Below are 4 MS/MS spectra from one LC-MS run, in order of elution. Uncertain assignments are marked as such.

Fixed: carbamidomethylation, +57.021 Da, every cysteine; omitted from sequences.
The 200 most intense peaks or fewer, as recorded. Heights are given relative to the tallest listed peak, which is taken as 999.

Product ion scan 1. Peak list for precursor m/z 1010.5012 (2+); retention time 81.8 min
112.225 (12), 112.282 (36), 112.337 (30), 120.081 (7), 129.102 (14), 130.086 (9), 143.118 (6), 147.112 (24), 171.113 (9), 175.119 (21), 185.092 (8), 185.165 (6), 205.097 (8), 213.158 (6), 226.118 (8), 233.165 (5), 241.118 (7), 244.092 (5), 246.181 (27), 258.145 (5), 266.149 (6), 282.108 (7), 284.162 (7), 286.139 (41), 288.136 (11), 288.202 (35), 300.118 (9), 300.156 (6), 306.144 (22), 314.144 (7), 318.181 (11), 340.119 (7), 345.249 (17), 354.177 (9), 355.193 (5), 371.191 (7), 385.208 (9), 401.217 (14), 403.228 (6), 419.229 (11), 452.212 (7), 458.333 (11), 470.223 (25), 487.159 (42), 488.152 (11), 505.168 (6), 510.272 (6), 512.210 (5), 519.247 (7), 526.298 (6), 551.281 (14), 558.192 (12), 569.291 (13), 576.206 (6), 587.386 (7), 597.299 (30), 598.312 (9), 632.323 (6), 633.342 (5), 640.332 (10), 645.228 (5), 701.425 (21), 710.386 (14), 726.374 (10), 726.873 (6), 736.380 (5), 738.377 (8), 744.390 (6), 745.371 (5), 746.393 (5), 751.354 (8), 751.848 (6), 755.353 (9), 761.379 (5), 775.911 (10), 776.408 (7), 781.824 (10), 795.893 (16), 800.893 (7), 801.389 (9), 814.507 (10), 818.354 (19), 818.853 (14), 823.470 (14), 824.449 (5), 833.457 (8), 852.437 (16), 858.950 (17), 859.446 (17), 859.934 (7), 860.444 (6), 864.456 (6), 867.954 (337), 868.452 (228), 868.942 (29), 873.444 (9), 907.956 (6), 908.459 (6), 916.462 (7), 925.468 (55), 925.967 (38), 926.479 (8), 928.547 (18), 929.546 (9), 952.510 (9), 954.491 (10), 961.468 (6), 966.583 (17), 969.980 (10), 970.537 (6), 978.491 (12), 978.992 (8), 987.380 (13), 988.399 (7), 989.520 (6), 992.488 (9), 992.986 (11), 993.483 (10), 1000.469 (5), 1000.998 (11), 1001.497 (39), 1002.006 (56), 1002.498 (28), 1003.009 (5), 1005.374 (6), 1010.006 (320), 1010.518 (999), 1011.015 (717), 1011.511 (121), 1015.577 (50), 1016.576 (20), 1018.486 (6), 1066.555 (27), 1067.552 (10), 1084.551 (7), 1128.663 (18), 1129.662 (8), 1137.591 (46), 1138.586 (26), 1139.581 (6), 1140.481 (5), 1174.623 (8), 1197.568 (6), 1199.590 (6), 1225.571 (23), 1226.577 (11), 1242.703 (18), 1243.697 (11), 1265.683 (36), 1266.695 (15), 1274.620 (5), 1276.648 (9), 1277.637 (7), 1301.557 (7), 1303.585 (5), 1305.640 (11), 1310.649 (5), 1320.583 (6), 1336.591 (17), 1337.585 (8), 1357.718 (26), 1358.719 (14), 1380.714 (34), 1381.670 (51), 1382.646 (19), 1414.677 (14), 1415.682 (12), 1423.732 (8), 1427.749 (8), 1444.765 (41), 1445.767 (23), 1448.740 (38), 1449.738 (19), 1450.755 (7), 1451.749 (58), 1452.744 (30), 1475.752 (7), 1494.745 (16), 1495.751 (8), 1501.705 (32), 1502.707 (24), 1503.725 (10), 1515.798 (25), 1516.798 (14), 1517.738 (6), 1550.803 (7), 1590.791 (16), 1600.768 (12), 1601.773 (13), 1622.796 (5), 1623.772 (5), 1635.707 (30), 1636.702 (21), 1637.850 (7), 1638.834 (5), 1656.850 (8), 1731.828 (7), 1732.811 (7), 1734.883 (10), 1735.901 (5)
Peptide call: GFTIVSGGTDNHSMLVDLR at M+1
Probability: 90%
Could also be: -
Peak annotations:
120.081 imm F
175.119 y1
205.097 b2
288.136 b3-18
288.202 y2
306.144 b3
401.217 b4-18
403.228 y3
419.229 b4
751.354 y14^2
800.893 y15^2
801.389 y15^2 13C
833.457 y7
907.956 y17^2
908.459 y17^2 13C
952.510 y8-18
1000.998 parent-18^2
1001.497 parent-17^2
1002.006 parent-17^2 13C
1010.006 parent^2
1066.555 y9-18
1067.552 y9-18 13C
1084.551 y9
1199.590 y10
1414.677 y13
1415.682 y13 13C
1501.705 y14
1502.707 y14 13C
1600.768 y15
1601.773 y15 13C

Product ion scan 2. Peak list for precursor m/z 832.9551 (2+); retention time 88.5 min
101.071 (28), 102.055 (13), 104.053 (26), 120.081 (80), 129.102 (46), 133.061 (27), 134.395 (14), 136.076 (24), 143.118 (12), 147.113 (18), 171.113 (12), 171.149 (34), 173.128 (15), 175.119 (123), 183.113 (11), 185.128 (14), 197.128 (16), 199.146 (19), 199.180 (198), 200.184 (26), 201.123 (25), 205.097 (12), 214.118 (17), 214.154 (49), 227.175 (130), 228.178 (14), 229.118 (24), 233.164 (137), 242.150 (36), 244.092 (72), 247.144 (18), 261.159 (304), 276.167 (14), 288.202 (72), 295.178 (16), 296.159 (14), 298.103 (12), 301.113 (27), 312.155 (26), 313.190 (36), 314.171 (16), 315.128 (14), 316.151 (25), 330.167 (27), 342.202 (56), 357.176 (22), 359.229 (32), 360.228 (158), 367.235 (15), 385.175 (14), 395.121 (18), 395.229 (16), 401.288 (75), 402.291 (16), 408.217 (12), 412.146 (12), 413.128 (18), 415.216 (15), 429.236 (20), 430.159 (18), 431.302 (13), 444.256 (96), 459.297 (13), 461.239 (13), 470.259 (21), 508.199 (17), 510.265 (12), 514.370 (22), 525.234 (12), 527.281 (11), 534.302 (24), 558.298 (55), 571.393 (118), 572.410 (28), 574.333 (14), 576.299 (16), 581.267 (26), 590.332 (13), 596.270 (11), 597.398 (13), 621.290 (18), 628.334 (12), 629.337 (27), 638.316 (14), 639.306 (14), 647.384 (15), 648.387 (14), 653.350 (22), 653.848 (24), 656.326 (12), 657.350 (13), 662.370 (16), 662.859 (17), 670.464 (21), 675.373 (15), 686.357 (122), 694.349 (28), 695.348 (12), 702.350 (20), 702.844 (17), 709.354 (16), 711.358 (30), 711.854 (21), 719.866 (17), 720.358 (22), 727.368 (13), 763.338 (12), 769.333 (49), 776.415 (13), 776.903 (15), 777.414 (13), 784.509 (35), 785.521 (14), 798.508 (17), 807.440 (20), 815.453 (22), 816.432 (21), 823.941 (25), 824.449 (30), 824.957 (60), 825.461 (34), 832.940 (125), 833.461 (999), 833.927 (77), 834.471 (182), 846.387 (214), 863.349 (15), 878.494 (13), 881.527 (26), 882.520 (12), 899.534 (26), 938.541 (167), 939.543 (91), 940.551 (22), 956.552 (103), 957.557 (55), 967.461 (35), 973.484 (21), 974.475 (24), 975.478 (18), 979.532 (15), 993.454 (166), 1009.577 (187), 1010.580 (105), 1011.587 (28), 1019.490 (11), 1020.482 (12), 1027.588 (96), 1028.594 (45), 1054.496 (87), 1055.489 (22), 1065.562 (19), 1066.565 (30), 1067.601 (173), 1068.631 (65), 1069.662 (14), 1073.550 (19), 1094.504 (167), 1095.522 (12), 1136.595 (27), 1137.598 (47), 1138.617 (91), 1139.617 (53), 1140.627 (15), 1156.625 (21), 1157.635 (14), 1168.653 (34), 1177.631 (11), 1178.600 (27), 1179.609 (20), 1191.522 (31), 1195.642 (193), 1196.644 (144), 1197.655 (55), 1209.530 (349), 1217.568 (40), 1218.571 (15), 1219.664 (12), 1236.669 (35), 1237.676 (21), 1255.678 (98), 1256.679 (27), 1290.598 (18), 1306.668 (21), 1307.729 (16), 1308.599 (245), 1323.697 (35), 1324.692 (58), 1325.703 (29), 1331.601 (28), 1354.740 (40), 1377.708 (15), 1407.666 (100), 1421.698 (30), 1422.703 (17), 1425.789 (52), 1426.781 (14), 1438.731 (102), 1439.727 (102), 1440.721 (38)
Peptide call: LLDQGEAGD[Dehydrated]NVGLLLR
Probability: 65%
Could also be: LLDQGE[Dehydrated]AGDNVGLLLR (confidence 20%); another sequence or form (confidence 15%)
Localization is not certain.
Peak annotations under the best match:
101.071 imm Q
102.055 imm E
175.119 y1
199.180 a2
200.184 a2 13C
227.175 b2
228.178 b2 13C
288.202 y2
301.113 int. DQG
315.128 int. QGE
342.202 b3
357.176 int. LDQ
401.288 y3
402.291 y3 13C
430.159 int. DQGE
470.259 b4
514.370 y4
527.281 b5
571.393 y5
638.316 b6-18
653.350 y13-18^2
653.848 y13-17^2
656.326 b6
670.464 y6
709.354 b7-18
711.358 y14-17^2
711.854 y14-17^2 13C
719.866 y14^2
727.368 b7
776.415 y15^2
784.509 y7
823.941 parent-18^2
824.449 parent-18^2 13C
824.957 parent-18^2 13C2
825.461 parent-18^2 13C3
881.527 y8
938.541 y9
939.543 y9 13C
940.551 y9 13C2
1009.577 y10
1010.580 y10 13C
1011.587 y10 13C2
1094.504 b11
1138.617 y11
1139.617 y11 13C
1140.627 y11 13C2
1177.631 y12-18
1195.642 y12
1196.644 y12 13C
1197.655 y12 13C2
1306.668 y13-17
1323.697 y13
1377.708 b14
1421.698 y14-17
1422.703 y14-17 13C
1438.731 y14
1439.727 y14 13C
1440.721 y14 13C2

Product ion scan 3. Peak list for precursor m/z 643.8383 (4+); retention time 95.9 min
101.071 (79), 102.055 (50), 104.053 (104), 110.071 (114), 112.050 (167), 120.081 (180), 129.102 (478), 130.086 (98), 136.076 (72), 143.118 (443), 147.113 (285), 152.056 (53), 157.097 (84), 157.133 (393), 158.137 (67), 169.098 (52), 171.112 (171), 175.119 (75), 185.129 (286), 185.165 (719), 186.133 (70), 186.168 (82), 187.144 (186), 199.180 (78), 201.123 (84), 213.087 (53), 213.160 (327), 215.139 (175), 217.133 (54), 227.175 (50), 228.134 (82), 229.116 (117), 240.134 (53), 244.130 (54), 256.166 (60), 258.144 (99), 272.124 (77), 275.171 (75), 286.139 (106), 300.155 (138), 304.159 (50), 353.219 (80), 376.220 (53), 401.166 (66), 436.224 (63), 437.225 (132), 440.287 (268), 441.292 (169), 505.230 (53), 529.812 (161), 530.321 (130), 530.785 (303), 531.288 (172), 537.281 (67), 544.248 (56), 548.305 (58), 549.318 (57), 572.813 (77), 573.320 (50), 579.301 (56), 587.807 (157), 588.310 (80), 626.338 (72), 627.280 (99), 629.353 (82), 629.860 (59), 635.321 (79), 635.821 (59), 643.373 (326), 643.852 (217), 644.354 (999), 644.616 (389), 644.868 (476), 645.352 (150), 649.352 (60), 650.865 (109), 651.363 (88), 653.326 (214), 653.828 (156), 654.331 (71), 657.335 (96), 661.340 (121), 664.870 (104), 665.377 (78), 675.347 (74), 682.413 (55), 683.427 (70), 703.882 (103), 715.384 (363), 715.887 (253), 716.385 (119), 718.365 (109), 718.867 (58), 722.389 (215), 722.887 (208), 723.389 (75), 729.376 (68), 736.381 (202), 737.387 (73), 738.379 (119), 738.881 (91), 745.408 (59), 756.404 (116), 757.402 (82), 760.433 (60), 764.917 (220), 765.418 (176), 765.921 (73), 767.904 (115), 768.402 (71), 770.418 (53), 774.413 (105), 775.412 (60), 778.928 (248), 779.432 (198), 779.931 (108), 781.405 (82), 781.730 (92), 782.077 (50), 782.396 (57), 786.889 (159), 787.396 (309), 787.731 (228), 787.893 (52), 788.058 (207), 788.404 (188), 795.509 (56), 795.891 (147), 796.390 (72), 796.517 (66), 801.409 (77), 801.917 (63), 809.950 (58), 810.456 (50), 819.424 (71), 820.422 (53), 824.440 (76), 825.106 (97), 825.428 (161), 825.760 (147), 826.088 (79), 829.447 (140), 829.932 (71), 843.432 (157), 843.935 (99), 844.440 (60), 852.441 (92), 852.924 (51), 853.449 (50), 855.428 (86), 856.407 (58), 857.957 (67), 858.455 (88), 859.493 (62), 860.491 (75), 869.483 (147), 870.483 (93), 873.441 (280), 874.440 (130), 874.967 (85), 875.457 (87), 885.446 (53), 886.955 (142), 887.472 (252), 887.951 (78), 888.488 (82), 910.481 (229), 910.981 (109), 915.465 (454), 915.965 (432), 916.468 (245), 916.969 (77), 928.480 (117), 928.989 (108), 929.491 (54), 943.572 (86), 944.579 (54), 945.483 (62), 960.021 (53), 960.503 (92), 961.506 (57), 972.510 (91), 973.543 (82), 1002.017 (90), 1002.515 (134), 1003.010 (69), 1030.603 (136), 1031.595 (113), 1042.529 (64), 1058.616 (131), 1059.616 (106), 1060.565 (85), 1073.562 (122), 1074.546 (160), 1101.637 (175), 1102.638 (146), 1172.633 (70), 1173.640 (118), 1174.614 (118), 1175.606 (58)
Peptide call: unidentified

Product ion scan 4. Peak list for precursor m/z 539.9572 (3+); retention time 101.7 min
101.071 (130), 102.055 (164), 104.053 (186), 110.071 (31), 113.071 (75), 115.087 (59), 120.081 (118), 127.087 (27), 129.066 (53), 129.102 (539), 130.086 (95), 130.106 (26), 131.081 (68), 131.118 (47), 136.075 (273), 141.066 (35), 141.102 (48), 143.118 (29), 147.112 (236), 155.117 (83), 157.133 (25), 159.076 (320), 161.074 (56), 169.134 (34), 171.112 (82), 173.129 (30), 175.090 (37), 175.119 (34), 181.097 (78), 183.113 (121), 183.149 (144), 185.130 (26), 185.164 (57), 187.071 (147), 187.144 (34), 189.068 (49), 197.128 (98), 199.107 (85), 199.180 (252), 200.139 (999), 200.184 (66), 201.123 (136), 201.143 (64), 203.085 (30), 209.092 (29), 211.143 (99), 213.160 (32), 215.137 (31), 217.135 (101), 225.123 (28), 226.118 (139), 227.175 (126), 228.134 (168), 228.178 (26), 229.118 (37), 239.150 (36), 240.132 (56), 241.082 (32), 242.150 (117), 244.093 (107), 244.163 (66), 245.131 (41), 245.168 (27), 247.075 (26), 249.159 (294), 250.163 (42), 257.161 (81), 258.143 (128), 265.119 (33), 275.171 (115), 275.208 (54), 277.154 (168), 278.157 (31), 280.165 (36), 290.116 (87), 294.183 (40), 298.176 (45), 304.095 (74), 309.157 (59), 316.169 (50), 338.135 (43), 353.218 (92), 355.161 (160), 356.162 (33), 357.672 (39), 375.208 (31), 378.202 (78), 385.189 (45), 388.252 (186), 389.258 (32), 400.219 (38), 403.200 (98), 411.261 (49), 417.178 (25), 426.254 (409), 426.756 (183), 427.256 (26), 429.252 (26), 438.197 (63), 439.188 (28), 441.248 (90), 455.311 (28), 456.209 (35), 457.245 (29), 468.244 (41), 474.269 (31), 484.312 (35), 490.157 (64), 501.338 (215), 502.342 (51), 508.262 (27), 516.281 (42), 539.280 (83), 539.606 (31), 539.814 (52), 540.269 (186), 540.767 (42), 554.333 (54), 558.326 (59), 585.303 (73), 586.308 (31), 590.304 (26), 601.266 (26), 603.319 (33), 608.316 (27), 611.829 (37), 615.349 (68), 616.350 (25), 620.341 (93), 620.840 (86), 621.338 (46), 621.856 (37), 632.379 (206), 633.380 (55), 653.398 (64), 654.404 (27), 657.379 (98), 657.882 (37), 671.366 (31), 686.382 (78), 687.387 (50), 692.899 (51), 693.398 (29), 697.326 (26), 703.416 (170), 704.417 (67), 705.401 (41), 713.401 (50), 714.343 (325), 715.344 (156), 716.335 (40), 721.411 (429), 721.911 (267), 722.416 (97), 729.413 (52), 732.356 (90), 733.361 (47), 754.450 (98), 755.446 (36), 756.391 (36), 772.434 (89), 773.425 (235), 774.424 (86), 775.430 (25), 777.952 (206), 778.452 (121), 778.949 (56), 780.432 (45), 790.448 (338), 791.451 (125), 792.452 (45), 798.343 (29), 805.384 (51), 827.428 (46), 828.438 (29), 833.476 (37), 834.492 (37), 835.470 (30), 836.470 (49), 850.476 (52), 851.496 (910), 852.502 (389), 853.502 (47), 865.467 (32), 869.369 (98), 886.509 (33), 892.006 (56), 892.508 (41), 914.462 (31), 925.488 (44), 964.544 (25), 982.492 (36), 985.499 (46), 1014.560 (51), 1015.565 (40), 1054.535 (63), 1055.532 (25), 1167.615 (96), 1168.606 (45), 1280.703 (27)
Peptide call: unassigned

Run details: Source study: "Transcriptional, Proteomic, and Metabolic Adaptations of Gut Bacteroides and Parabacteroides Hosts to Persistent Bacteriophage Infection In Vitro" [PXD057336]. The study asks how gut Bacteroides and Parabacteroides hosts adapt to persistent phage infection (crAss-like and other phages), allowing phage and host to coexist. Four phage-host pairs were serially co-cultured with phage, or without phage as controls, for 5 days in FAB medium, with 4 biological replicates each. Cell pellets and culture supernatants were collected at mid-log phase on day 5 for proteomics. The proteins underwent trypsin digestion. Instrument = Orbitrap Exploris 480; fragmentation = HCD.